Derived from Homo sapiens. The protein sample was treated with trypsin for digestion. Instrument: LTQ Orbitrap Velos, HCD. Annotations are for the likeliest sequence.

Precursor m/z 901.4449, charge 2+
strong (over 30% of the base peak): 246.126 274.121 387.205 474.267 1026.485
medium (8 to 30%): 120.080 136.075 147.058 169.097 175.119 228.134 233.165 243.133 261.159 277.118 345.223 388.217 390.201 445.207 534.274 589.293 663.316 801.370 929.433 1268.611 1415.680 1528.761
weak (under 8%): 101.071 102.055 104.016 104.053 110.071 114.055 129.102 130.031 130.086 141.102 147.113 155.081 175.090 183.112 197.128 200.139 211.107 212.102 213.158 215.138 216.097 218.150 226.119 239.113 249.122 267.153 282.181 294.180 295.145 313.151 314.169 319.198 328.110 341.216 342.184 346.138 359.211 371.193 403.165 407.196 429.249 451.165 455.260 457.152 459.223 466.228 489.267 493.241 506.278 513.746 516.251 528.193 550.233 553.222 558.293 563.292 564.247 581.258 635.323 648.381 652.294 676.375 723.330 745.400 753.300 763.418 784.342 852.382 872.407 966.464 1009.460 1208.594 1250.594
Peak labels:
| m/z | ion |
|---|---|
| 175.119 | y1 +R |
| 345.223 | y3 +AV |
| 474.267 | y4 +E |
| 589.293 | y5 +D |
| 801.370 | y7 +PD |
| 872.407 | y8 +A |
| 929.433 | y9 +G |
| 1026.485 | y10 +P |
| 513.746 | y10^2+ |
| 1268.611 | y12 +EI |
| 1415.680 | y13 +F |
| 1528.761 | y14 +I |
| 274.121 | b2 +C(pam)V |
| 387.205 | b3 +I |
| 534.274 | b4 +F |
| 663.316 | b5 +E |
| 784.342 | y7-17 |
| 1009.460 | y10-17 |
| 1250.594 | y12-18 |
| 147.058 | a1 |
| 246.126 | a2 |
| 359.211 | a3 |
| 506.278 | a4 |
| 635.323 | a5 |
| 141.102 | int(AP-28) |
| 155.081 | int(PG) |
| 169.097 | int(AP) |
| 213.158 | int(VI) |
| 215.138 | int(EI-28) |
| 226.119 | int(PGA) |
| 233.165 | int(IF-28) |
| 243.133 | int(EI) |
| 249.122 | int(FE-28) |
| 261.159 | int(IF) |
| 277.118 | int(FE) |
| 390.201 | int(IFE) |
| 457.152 | int(PDDE) |
| 489.267 | int(VIFE) |
| 528.193 | int(PDDEA) |
| 553.222 | int(PGAPDD) |
| 102.055 | imm. E |
| 120.080 | imm. F |
Best candidate: C(pam)VIFEIPGAPDDEAVR, moderate, 70%; alternatively anything else, very low, 30%
Neutral mass: 1800.875 Da